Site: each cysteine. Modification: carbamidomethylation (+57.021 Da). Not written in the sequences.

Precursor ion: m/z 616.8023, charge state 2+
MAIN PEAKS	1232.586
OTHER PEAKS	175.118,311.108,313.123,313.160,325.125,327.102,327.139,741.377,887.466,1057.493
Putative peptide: SACGVCPGRLR 60%; or another sequence or form 40%
Neutral mass: 1231.590 Da
Annotated peaks:
175.12	y1
741.38	y6-17
1057.49	y9-17

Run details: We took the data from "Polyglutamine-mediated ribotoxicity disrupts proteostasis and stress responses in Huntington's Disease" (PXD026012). Organisms in this study: Homo sapiens and Mus musculus. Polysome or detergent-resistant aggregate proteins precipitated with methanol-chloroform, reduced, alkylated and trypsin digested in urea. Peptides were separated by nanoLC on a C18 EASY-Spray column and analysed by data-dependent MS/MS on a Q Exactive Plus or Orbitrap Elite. Experimental condition: method: HCD, Orbitrap MS/MS peak list (MaxQuant). Enzyme used for proteolysis: trypsin. The software merged each recognised isotope cluster into one peak at charge 1.